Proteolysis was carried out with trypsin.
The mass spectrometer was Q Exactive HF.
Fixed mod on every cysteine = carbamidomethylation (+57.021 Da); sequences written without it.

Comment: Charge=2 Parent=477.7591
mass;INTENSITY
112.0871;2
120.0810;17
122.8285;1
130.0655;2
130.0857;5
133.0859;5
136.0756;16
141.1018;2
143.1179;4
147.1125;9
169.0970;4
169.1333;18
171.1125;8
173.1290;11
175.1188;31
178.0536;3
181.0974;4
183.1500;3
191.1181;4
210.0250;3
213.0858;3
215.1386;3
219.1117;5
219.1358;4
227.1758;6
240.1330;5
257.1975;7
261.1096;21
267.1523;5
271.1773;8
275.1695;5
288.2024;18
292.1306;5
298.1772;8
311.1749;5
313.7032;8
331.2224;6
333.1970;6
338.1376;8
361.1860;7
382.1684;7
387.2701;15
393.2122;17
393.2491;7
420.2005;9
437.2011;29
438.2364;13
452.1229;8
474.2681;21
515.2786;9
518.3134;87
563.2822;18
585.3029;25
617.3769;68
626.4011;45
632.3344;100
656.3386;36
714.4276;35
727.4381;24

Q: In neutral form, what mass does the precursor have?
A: By the relation M = (m/z − 1.00728) × 2, M is 953.504 Da.

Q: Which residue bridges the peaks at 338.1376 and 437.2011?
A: Observed difference: 99.0635. Matching residue: valine (V). Residue mass: 99.0684.

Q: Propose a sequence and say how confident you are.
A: [Gln->pyro-Glu]-QEPVMVLR [firm, 99%]

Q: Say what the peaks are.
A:
y4: 518.31
y5: 617.38
y6: 714.43
y1: 175.12
b4: 437.20
y2: 288.20
y3: 387.27
b3: 338.14
y2-17: 271.18
a2: 213.09
imm. R-17: 112.09

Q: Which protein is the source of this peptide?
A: S1 motif domain-containing protein (CHLRE_12g490000v5, A0A2K3D261), residues 69 to 76.